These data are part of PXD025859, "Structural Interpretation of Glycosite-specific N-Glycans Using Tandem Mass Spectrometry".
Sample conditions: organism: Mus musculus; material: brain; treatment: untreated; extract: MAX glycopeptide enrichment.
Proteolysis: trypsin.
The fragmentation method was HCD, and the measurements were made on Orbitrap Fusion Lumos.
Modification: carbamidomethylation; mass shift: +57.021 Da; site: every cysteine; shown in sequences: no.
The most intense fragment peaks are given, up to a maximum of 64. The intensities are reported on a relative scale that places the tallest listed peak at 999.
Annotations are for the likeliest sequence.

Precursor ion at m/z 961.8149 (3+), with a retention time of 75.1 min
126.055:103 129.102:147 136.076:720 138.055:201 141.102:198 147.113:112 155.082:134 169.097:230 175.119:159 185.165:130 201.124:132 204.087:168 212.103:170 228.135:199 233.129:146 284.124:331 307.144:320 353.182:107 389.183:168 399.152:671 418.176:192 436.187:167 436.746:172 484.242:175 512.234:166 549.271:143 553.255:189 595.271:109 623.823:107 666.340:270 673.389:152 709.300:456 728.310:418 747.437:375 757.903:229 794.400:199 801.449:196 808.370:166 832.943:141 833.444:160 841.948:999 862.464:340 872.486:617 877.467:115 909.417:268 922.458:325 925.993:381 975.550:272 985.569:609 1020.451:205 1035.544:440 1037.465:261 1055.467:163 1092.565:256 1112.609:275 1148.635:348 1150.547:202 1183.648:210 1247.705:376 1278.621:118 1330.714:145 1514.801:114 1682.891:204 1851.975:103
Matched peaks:
147.113	y1 +K
307.144	y2 +C
436.187	y3 +E
549.271	y4 +I
709.300	y5 +C
808.370	y6 +V
909.417	y7 +T
1278.621	y10 +QIQ
553.255	b5
666.340	b6 +I
794.400	b7 +Q
922.458	b8 +Q
1035.544	b9 +I
1092.565	b10 +G
623.823	b12++ +PG
129.102	y1-H2O
418.176	y3-H2O
1020.451	y8-NH3
212.103	int. GPG
Candidate: GMQVHIQQIGPGMVQQIQTVCIECK picked at isotope +1 (0.90)
Bond coverage: 15 of 24
Precursor neutral mass: 2882.423 Da (M+1 peak)
Likely also present: KGSITSVQAIYVPADDLTDPAPATTFAHLDATTVLSR (4+), giving y1 175.119, b7 673.389, y7 747.437, b8 801.449, y8 862.464, b9 872.486, y9 975.550, b10 985.569, y10 1112.609, b11 1148.635, y11 1183.648, b12 1247.705, y12 1330.714